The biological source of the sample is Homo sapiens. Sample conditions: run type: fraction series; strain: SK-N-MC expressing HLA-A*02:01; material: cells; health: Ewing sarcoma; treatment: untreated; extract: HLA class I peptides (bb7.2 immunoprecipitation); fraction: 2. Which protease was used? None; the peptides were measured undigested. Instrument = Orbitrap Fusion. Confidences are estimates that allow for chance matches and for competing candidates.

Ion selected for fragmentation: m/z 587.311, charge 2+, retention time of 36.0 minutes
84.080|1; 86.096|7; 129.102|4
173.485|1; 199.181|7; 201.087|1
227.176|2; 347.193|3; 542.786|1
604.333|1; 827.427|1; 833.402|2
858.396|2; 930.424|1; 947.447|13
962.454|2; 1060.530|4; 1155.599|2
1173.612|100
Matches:
- ILNDNSGIKEA | 0.99
Modifications: none
Calculated monoisotopic mass: 1172.6037 Da
Intensity explained: 93%
Protein: Centrosomal protein kizuna (KIZ, Q2M2Z5)
Precursor neutral mass: 1172.607 Da
Stretches of unproven order: D4-N5, S6-I8, K9-E10
Fragment ions:
m/z 84.08: Imm-K-NH3
m/z 86.10: Imm-L/I
m/z 199.18: a2
m/z 201.09: y2-H2O
m/z 227.18: b2
m/z 347.19: y3
m/z 542.79: b10++
m/z 604.33: y6
m/z 827.43: b8
m/z 833.40: y8
m/z 930.42: y9-NH3
m/z 947.45: y9
m/z 1060.53: y10
m/z 1173.61: parent